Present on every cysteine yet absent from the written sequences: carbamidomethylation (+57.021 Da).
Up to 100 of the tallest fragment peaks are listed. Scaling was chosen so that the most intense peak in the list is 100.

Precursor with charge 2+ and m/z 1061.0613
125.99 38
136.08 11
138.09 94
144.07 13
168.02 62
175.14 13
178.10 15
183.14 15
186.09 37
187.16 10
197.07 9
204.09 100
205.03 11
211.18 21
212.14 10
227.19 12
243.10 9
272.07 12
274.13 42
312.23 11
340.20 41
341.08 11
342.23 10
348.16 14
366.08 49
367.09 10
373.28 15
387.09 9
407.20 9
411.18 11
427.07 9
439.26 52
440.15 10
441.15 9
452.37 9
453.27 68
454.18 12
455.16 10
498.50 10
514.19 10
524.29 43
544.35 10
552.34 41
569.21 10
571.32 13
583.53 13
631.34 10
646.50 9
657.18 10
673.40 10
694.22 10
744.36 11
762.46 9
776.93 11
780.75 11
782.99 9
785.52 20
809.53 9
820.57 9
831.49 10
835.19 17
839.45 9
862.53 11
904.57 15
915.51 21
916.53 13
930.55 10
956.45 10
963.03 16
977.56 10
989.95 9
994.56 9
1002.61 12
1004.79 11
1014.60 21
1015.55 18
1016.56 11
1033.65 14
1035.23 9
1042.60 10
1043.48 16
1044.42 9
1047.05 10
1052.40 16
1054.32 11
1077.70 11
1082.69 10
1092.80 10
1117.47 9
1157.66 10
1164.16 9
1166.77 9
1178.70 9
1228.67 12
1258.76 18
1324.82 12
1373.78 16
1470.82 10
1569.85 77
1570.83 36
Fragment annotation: {"175.14": "y1 +R", "274.13": "y2 +V", "673.40": "y6", "915.51": "y9 +GAN", "1014.60": "y10 +V", "1258.76": "y12 +ED", "1373.78": "y13 +D", "1569.85": "y15 +PV", "785.52": "y15^2+", "835.19": "y16^2+ +V", "1004.79": "y19^2+ +PLE", "211.18": "b2 +IP", "453.27": "b4 +LE", "552.34": "b5 +V", "631.34": "b6-H2O", "183.14": "a2", "524.29": "a5", "1178.70": "a11", "454.18": "b4 13C", "916.53": "y9 13C", "1570.83": "y15 13C"}
Proposed peptide: IPLEVPVDEDVGANGLQTVR (prob. 0.98)
Modifications: none
Chemical formula: C92H153N25O32
Calculated mass: 2120.1113 Da
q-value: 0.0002
Protein: Protocadherin-8 (PCDH8, O95206)
Neutral mass: 2120.108 Da
Order not fixed by the main ion series: L3-E4, P6-V7, E9-D10, G12-N14, G15-T18

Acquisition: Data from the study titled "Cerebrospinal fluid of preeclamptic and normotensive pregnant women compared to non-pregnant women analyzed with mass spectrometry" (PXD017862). Organism of origin: Homo sapiens. The study asks whether pregnancy-related proteins in cerebrospinal fluid are associated with preeclampsia. CSF collected at spinal anesthesia from preeclamptic women, normotensive pregnant women and non-pregnant women was compared by label-free proteomics. Recorded for this sample: material: cerebrospinal fluid. The protease used was trypsin. Source instrument: Orbitrap Fusion Lumos. Fragments were measured at unit resolution, so match them within 0.5 m/z.